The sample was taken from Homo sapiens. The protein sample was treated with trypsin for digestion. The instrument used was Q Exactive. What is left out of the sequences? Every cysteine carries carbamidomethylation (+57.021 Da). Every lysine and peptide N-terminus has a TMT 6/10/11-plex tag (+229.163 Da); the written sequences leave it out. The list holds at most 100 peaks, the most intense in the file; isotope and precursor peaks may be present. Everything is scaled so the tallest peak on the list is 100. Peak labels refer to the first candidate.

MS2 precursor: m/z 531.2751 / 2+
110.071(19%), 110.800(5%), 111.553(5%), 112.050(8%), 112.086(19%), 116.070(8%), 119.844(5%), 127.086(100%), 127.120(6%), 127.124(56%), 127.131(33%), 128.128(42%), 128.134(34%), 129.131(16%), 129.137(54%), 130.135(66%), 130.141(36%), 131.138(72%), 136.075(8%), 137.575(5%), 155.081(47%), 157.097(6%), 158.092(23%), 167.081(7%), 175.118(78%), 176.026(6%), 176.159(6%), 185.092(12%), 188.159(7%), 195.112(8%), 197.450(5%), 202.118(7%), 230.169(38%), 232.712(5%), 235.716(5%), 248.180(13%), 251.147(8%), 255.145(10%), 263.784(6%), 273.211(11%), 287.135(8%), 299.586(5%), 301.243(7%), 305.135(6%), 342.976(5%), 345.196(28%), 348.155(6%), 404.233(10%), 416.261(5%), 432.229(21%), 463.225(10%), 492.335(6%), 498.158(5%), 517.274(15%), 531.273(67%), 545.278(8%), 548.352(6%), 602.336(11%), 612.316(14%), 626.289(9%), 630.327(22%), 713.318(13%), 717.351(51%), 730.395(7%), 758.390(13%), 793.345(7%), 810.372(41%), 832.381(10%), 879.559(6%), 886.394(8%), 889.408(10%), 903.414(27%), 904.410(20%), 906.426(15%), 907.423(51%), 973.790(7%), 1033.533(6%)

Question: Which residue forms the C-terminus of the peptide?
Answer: Arginine, written R.

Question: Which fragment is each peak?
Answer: imm(R-NH3) (112.09); reporter (127.12); reporter (127.12); reporter (127.13); reporter (128.13); reporter (128.13); reporter (129.13); reporter (129.14); reporter (130.14); reporter (130.14); reporter (131.14); y1-NH3 (158.09); y1 (175.12); tag ion (230.17); y2-NH3 (287.14); b1 (345.20); a2 (404.23); b2 (432.23); p++ (531.27); a4 (602.34); b4-H2O (612.32); b4 (630.33); y6 (717.35); a5 (730.40); b5 (758.39)

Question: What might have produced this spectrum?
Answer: DSPTQER (0.98)

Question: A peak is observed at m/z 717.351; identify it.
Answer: That peak, m/z 717.351, is y6: the last 6 residues (SPTQER), charge 1+.

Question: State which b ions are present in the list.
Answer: b1, b2, b4 and b5.